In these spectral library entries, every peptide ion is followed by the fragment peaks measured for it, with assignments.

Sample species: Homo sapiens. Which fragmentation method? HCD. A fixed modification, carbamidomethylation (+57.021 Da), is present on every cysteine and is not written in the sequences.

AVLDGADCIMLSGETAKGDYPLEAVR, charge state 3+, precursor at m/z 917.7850
• 129.102:6%
• 136.076:7% imm Y
• 143.118:38% a2
• 171.113:29% b2
• 175.119:12% y1
• 229.119:7% y4-NH3++
• 244.093:5% int. DGA
• 274.122:7% int. CI
• 276.065:5% int. DC
• 284.197:5% b3
• 286.140:9% int. LDG
• 357.140:5%
• 359.120:5% int. DGAD
• 389.149:11% int. DCI
• 628.323:5%
• 684.403:10% y6
• 753.882:6%
• 788.390:5% y15-NH3++
• 837.386:6%
• 847.470:17% y7
• 853.438:6% y16++
• 854.419:100%
• 975.486:5% y18++
• 1019.519:19% y9
• 1113.524:8%
• 1147.601:8% y10
• 1177.046:5% y22++
• 1177.570:10%
• 1218.635:6% y11
• 1235.078:18%
• 1291.618:11%
• 1319.673:5% y12
• 1320.683:7% y12 isotope
• 1505.742:7% y14
• 1506.743:8% y14 isotope
• 1592.774:9% y15
• 1593.792:13%
• 1705.839:6% y16
• 1706.848:8% y16 isotope
• 1836.885:5% y17
Estimated confidence: 99%

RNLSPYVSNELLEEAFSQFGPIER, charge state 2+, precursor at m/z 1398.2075
• 157.109:4% y1-H2O
• 175.119:21% y1
• 254.126:4% b2-NH3
• 271.152:3% b2
• 287.136:4% y2-NH3
• 288.204:4%
• 356.242:4% a3
• 384.237:4% b3
• 471.268:6% b4
• 497.273:5% y4-NH3
• 514.301:4% y4
• 554.296:5% y5-NH3
• 571.322:5% y5
• 701.362:3% y6-NH3
• 830.452:4% b7
• 917.483:4% b8
• 1031.525:4% b9
• 1080.549:4% y9
• 1151.584:9% y10
• 1160.573:7% b10
• 1186.083:8%
• 1273.657:4% b11
• 1280.631:9% y11
• 1369.695:4%
• 1376.195:3%
• 1377.687:6%
• 1380.682:6%
• 1383.203:7%
• 1383.700:15%
• 1386.733:4% b12
• 1389.200:17% p-H2O++
• 1389.692:100% p-NH3++
• 1409.672:4% y12
• 1515.786:8% b13
• 1522.763:6% y13
• 1635.838:5% y14
• 1644.825:4% b14
• 1645.824:6% b14 isotope
• 1764.883:6% y15
• 1965.955:5% y17
Estimated confidence: 99%

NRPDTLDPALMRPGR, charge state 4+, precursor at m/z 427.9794
• 141.103:8% int. PA-CO
• 149.045:3%
• 169.098:10% int. PA
• 175.119:12% y1
• 208.954:4%
• 213.087:4% int. PD
• 254.125:11% b2-NH3
• 261.088:7%
• 271.152:10% b2
• 282.182:4% int. PAL
• 299.842:6% y8+++
• 312.179:9%
• 318.109:4%
• 326.183:3%
• 329.194:10% y3
• 341.018:11%
• 359.029:37%
• 365.214:8% y6++
• 400.733:15% y7++
• 425.263:11%
• 431.193:3%
• 440.746:5% y8-NH3++
• 449.259:100% y8++
• 483.232:23% b4
• 506.773:7% y9++
• 540.250:5%
• 556.291:3%
• 566.269:17% b5-H2O
• 569.327:3% int. PALMR
• 584.280:33% b5
• 595.369:4%
• 599.308:6% y5-NH3
• 669.383:5%
• 672.406:3%
• 697.362:3% b6
• 712.394:7% y6-NH3
• 740.426:5%
• 741.416:4%
• 743.441:5%
• 783.432:5% y7-NH3
Estimated confidence: 99%

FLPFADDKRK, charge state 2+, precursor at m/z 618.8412
• 120.081:28% imm F
• 129.102:23% y1-H2O
• 130.086:4% y1-NH3
• 136.076:5%
• 147.113:8% y1
• 175.087:3%
• 175.119:10%
• 217.133:51% int. PF-CO
• 233.165:66% a2
• 245.128:27% int. PF
• 261.160:11% b2
• 291.065:4%
• 303.214:15% y2
• 316.166:6% int. PFA
• 366.703:4% y6++
• 418.243:3%
• 424.717:15%
• 431.192:5% int. PFAD
• 431.309:55% y3
• 440.237:21% y7++
• 479.759:10% y8-H2O++
• 488.764:100% y8++
• 545.306:3% y9++
• 546.219:10% int. PFADD
• 546.336:14% y4
• 604.304:9%
• 661.362:14% y5
• 663.331:3%
• 714.386:5% y6-H2O
• 732.400:64% y6
• 751.373:8%
• 828.440:6%
• 830.412:4%
• 848.426:19%
• 861.458:4% y7-H2O
• 862.446:3% y7-NH3
• 879.468:50% y7
• 958.509:5% y8-H2O
• 959.498:7% y8-NH3
• 976.521:86% y8
Estimated confidence: 99%